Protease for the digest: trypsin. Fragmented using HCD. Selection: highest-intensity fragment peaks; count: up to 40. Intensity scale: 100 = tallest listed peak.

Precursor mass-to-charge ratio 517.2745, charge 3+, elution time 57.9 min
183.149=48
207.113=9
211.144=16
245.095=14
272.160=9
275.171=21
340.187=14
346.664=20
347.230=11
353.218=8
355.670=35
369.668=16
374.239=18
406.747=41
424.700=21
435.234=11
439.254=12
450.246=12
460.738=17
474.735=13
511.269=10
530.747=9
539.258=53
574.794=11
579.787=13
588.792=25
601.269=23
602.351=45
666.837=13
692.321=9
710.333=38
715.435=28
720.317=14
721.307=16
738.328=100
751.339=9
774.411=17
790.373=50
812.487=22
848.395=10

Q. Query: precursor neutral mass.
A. Mass (neutral) 1548.802 Da, computed as (m/z − 1.00728) × 3.

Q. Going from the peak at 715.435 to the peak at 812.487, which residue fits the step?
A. A gap of 97.052 fits proline (P), residue mass 97.053.

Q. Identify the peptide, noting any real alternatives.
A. ESNRNHPIEVVGAK, 99%

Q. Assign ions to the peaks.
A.
183.149 internal-PI-CO
211.144 internal-PI
275.171 y3
340.187 internal-PIE
369.668 b6++
374.239 y4
406.747 y8++
439.254 internal-PIEV
474.735 b8++
511.269 prec-H2O+++
530.747 b9-NH3++
539.258 b9++
579.787 b10-H2O++
588.792 b10++
601.269 b5
602.351 y6
666.837 b12++
710.333 a6
715.435 y7
720.317 b6-H2O
721.307 b6-NH3
738.328 b6
812.487 y8

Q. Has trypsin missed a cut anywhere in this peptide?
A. The chain stayed uncut after R4, which makes 1.